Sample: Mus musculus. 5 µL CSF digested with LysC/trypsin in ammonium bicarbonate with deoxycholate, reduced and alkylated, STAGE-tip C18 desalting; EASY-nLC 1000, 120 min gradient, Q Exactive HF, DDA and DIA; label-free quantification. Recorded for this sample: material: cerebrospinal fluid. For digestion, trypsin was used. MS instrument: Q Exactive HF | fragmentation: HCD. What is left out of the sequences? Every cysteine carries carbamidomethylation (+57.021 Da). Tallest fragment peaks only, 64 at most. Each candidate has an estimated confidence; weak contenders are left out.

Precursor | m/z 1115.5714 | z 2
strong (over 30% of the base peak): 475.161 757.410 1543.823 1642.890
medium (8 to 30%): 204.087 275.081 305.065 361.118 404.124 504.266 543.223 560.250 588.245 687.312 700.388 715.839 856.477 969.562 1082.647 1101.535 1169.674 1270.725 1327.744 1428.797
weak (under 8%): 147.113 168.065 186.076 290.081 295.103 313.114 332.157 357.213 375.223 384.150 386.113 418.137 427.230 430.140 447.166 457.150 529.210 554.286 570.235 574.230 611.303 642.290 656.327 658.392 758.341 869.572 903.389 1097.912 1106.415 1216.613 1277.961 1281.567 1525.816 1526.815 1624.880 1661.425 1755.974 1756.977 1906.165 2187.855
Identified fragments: y7 at 757.410 | y16 at 1642.890 | y15 at 1543.823 | b5 at 475.161 | y13 at 1327.744 | y8 at 856.477 | b6 at 588.245 | y9 at 969.562 | y6 at 700.388 | y14 at 1428.797 | b3 at 275.081 | int(CEA) at 361.118 | y11 at 1169.674 | b7 at 687.312 | y10 at 1082.647 | a6 at 560.250 | y4 at 504.266 | y12 at 1270.725 | b4 at 404.124 | y17+i at 1756.977 | b5-H2O at 457.150 | y15-H2O+i at 1526.815 | y17 at 1755.974 | y15-H2O at 1525.816 | b9 at 903.389 | y16-H2O at 1624.880 | y3 at 375.223 | int(PVEEV) at 554.286 | a5 at 447.166 | int(CE) at 290.081 | y1 at 147.113 | y3-H2O at 357.213 | b4-H2O at 386.113 | b6-H2O at 570.235 | int(GCEA) at 418.137
First choice: GGCEAIVDTGTSLLVGPVEEVK 0.99
Calculated monoisotopic mass: 2229.1199 Da
Cleavages seen: 17 of 21
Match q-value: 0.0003
Precursor neutral mass: 2229.128 Da